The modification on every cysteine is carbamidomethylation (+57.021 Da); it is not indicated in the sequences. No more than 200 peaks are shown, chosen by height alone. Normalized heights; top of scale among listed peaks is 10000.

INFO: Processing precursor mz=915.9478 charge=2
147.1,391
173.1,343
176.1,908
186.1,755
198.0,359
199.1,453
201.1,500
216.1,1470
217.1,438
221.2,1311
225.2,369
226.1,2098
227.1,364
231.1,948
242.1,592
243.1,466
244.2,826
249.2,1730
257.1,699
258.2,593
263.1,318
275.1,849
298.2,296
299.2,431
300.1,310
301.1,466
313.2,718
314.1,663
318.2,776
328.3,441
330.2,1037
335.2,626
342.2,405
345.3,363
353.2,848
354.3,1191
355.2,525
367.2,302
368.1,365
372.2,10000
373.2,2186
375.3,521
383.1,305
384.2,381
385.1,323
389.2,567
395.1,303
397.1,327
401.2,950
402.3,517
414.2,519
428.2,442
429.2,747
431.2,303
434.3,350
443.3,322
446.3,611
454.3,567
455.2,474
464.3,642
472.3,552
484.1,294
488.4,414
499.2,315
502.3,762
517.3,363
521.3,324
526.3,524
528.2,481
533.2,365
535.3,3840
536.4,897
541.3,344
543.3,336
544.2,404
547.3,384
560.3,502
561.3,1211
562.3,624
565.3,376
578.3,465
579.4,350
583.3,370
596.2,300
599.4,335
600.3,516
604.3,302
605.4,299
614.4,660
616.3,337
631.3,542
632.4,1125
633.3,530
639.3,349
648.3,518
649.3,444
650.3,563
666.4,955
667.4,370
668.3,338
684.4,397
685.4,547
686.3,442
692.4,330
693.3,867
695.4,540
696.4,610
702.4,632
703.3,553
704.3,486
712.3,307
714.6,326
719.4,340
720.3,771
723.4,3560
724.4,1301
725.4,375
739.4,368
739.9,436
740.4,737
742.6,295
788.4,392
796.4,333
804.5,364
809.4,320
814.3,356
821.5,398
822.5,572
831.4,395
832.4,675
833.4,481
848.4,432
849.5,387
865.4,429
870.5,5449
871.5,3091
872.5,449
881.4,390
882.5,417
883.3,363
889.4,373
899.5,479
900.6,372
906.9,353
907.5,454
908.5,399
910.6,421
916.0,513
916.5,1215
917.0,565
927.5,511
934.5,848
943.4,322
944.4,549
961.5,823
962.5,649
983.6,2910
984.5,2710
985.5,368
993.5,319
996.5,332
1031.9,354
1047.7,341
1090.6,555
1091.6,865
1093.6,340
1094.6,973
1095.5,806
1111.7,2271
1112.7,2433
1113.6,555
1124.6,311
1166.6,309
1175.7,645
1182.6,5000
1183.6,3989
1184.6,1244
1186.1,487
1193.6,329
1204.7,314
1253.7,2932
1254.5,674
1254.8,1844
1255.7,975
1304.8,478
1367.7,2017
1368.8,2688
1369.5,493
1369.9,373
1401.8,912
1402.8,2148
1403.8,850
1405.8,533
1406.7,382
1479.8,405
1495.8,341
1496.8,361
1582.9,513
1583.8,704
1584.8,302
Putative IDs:
* FTSQNAAQIFGMYPQK (99%)
Formula: C83H123N21O24S; Precursor mass error: +2.2 ppm; Explained intensity: 45%; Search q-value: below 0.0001; Protein match: Dihydropyrimidinase (Nmar_0214, A9A2Y2); Taxon: Nitrosopumilus maritimus
What each peak is: y1 = 147.1, a2 = 221.2, b2-H2O = 231.1, b2 = 249.2, y2 = 275.1, b3-H2O = 318.2, y3-H2O = 354.3, y3 = 372.2, y3 isotope = 373.2, b4-H2O = 446.3, b4 = 464.3, y4-H2O = 517.3, y4 = 535.3, y4 isotope = 536.4, b5-H2O = 560.3, b5-NH3 = 561.3, b5 = 578.3, b6-H2O = 631.3, b6-NH3 = 632.4, b6-NH3 isotope = 633.3, y5 = 666.4, y5 isotope = 667.4, a7 = 692.4, b7-H2O = 702.4, b7 = 720.3, y6 = 723.4, y6 isotope = 724.4, b8-NH3 = 831.4, b8 = 848.4, y7 = 870.5, y7 isotope = 871.5, b9 = 961.5, y8 = 983.6, b10-H2O = 1090.6, b10-NH3 = 1091.6, y9-NH3 = 1094.6, y9-NH3 isotope = 1095.5, y9 = 1111.7, y10 = 1182.6, y10 isotope = 1183.6, y11 = 1253.7, y12 = 1367.7, y13 = 1495.8, y13 isotope = 1496.8, y14 = 1582.9

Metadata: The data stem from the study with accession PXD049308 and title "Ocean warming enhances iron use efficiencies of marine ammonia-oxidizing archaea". Sample: Nitrosopumilus maritimus SCM1. Conditions of this sample: strain: SCM1; material: whole cells; medium: trace metal clean medium with 1 mM ammonia. Proteins were cut into peptides with trypsin. Tandem mass spectra were obtained on Orbitrap Fusion. Expect fragment mass errors of up to 0.5 m/z.